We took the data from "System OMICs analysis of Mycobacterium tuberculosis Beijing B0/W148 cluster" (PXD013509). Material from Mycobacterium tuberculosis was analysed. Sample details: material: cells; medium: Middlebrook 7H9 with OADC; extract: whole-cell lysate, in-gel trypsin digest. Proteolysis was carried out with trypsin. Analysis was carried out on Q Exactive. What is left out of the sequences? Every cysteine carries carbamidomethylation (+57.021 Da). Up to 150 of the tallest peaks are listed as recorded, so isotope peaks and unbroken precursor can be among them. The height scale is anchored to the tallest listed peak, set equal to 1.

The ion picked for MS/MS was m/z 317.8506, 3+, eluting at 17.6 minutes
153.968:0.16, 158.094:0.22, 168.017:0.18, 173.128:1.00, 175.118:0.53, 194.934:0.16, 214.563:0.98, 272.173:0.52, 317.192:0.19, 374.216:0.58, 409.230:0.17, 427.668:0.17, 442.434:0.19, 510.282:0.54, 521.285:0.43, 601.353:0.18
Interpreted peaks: 173.128: a2; 510.282: y4; 175.118: y1; 272.173: y2; 158.094: y1-NH3; 409.230: y3
Best match: SLGAITHPR
Assignment confidence: 0.99
Elemental formula: C41H70N14O12; Monoisotopic mass: 950.5298 Da; Precursor error: +0.2 ppm; Share of listed intensity explained: 48%; Precursor neutral mass: 950.530 Da; Residues whose order the peaks leave open: S1-I5